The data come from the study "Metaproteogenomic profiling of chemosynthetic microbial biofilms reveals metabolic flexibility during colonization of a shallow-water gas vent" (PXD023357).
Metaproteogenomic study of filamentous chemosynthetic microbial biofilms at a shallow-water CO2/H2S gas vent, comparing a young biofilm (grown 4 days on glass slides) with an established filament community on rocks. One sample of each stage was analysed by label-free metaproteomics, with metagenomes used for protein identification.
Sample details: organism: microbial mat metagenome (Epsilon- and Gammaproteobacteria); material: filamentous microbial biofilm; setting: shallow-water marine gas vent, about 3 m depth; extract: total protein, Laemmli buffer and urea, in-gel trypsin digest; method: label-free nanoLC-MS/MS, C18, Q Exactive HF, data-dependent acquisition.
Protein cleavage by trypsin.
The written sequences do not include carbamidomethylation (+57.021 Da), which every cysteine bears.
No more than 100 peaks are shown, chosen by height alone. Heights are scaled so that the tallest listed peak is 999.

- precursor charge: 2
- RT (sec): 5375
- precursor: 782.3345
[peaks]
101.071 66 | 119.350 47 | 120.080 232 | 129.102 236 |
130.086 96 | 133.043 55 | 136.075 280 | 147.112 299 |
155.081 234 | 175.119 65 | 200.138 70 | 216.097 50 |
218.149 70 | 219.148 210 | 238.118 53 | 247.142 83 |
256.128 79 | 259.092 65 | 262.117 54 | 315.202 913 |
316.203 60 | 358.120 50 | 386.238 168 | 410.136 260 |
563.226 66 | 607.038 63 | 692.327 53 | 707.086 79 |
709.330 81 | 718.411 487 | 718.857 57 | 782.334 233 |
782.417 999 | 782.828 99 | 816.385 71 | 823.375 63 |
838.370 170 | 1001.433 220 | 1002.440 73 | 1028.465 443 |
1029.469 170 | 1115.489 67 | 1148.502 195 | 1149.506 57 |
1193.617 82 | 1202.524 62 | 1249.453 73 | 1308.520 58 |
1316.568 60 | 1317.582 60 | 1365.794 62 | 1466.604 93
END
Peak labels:
y1 +K: 147.112
y2 +A: 218.149
y3 +P: 315.202
y4 +A: 386.238
y6 +CY: 709.330
y7 +E: 838.370
y8 +Y: 1001.433
y9 +F: 1148.502
y12 +GTC: 1466.604
b2 +PG: 155.081
b3 +T: 256.128
b5 +CF: 563.226
b10: 1249.453
y1-H2O: 129.102
y1-NH3: 130.086
y2-H2O: 200.138
b3-H2O: 238.118
precursor^2+: 782.334
imm F: 120.080
imm C(cam): 133.043
imm Y: 136.075
y3 M+1: 316.203
precursor^2+ M+1: 782.828
y8 M+1: 1002.440
y9 M+1: 1149.506
Ranked matches:
1. PGTCFYECYAPAK, very strong, 99%
PTMs: only the fixed ones; Chemical formula: C70H98N16O21S2; Calculated mass: 1562.6534 Da; Cleavages seen: 11 of 12; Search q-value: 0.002